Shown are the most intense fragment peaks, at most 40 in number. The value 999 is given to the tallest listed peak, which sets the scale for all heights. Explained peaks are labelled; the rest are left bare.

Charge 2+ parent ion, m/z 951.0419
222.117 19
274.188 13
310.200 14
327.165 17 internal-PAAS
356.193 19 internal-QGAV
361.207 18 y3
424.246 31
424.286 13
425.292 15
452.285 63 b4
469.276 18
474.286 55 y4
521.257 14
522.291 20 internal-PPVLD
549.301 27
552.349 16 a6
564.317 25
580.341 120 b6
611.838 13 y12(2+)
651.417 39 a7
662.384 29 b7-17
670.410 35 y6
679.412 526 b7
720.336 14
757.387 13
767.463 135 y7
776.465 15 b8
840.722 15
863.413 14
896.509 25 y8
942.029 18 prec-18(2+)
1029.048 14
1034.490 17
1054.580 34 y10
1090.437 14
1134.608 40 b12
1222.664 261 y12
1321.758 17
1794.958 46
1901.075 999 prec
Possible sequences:
1. PLLQGAVPAASEPPVLDVK (prob. 90%)
PTMs: none
Cleavages seen: 10 of 18
Observed mass: 1900.069 Da
Residues whose order the peaks leave open: P1-Q4, G5-A6, A10-S11, P14-V15, D17-K19

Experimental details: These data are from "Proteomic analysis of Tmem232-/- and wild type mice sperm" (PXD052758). The biological material was derived from Mus musculus. The study asks how loss of the transmembrane protein TMEM232 causes immotile, malformed sperm and male infertility in mice. Sperm from caudal epididymides of three Tmem232 knockout and three wild-type adult mice were compared by TMT-labelled quantitative proteomics. Sample details: material: sperm from caudal epididymis; time: 8 weeks old; multiplexed genotypes: Tmem232 knockout and wild type. The protein sample was treated with trypsin for digestion. Spectra from timsTOF Pro. Fragment peaks have been charge-reduced to 1+ wherever their charge could be determined.